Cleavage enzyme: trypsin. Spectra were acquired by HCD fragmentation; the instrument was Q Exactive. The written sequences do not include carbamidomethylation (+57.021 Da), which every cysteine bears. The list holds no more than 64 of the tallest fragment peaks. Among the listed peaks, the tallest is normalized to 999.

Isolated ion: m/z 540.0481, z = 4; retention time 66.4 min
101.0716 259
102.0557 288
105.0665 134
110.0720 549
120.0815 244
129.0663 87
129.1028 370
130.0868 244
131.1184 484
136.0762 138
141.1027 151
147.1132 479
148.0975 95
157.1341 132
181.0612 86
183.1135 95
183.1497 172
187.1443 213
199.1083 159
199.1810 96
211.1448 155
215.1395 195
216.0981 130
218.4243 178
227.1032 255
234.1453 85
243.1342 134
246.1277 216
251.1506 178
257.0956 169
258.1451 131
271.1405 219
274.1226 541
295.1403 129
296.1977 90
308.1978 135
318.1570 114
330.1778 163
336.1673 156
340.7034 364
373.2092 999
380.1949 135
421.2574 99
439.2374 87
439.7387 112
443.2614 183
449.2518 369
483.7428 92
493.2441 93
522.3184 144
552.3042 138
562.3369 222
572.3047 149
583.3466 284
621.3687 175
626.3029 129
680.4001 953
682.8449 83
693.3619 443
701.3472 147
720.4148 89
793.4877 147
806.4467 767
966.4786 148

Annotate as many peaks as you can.
- 101.0716: Imm-Q
- 102.0557: Imm-E
- 110.0720: Imm-H
- 129.1028: y1-H2O
- 130.0868: y1-NH3
- 147.1132: y1
- 258.1451: y2-H2O
- 308.1978: internal-IPP
- 318.1570: internal-PTH-H2O
- 330.1778: b2
- 336.1673: internal-PTH
- 340.7034: y6²⁺
- 373.2092: y3
- 443.2614: b3
- 449.2518: internal-PTHL
- 522.3184: y9²⁺
- 562.3369: internal-PTHLI
- 572.3047: b4
- 583.3466: y5
- 621.3687: y11²⁺
- 626.3029: b10²⁺
- 680.4001: y6
- 682.8449: b11²⁺
- 701.3472: b5
- 793.4877: y7

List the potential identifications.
{"SK[GG]LEESQPTHLIPPLPEK": "90%"}